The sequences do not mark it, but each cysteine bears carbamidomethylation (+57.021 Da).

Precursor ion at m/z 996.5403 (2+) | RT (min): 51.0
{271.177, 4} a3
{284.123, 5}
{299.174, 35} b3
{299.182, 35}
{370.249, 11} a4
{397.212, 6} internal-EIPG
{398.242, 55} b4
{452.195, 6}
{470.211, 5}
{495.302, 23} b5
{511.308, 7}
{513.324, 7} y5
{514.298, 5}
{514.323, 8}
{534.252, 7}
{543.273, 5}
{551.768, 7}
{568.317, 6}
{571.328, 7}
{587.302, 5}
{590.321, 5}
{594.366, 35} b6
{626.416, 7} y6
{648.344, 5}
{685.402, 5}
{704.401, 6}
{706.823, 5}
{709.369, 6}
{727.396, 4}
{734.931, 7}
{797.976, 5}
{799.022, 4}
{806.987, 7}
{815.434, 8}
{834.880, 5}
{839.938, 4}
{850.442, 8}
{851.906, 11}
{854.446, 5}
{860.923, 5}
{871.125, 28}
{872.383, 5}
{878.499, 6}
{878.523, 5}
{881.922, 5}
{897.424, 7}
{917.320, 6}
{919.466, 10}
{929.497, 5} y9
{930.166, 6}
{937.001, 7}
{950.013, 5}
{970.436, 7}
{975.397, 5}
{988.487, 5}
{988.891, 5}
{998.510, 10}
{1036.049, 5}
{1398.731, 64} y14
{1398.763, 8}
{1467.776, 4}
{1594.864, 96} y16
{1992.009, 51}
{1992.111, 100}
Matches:
1. ANLVPVPGESVSSEIPGLAR	90%
Modifications: none; Mass error: -1.4 ppm; Intensity explained: 41%; Protein's organism: Arabidopsis thaliana; Neutral mass: 1991.066 Da; Order not fixed by the main ion series: A1-L3, P7-V11, S12-E14, P16-R20

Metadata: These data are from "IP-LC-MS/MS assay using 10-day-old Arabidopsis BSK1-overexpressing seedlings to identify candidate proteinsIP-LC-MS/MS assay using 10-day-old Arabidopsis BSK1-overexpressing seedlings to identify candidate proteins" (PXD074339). Species sampled: Arabidopsis thaliana. Sample conditions: material: seedlings; time: 10 days; extract: anti-GFP immunoprecipitation. The sample was digested using trypsin. Fragment spectra were generated by CID and measured on timsTOF Pro.